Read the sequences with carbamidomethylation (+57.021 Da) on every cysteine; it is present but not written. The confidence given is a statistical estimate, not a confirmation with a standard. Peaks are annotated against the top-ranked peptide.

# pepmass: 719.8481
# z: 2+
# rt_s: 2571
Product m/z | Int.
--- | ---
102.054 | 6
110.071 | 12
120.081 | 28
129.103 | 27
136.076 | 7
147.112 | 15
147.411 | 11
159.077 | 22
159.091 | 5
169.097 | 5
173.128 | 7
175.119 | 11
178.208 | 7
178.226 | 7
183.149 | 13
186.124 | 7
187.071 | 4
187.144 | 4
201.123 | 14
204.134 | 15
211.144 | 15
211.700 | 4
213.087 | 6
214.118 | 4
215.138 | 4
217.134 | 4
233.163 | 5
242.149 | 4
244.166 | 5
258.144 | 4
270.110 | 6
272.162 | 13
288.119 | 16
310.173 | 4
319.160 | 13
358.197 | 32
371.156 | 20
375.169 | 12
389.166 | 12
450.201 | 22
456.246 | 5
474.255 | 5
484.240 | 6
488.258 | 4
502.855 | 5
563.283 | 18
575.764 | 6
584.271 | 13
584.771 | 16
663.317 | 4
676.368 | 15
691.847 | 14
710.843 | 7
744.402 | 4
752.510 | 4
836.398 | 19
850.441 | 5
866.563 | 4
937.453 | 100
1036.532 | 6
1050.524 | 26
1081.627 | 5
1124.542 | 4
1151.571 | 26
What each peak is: {"y1 +K": 147.112, "y2 +G": 204.134, "y3 +D": 319.160, "y4 +M": 450.201, "y5 +L": 563.283, "y6 +I": 676.368, "y7 +C": 836.398, "y8 +T": 937.453, "y9 +I": 1050.524, "y10 +T": 1151.571, "b2 +GT": 159.077, "b3 +E": 288.119, "b4 +T": 389.166, "y1-H2O": 129.103, "y2-H2O": 186.124, "b3-H2O": 270.110, "b4-H2O": 371.156, "b5-H2O": 484.240, "p-H2O^2": 710.843, "int. TI-CO": 187.144, "int. TI": 215.138, "int. ITC": 375.169, "int. ITCI": 488.258, "Imm-E": 102.054}
What it could be:
1) GTETITCILMDGK, very strong, 99%
Chemical formula: C59H103N15O22S2
Theoretical neutral mass: 1437.6844 Da
Precursor error: -1.9 ppm
Bonds covered: 11 of 12
Measured neutral mass: 1437.682 Da
Peptide ends: one end was not made by the enzyme
Order not fixed by the main ion series: G1-T2

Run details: Sample details: run type: standard; material: synthetic tryptic peptide pool. The peptide ions were fragmented by HCD; the mass spectrometer was Orbitrap Fusion ETD. Source: synthetic peptides.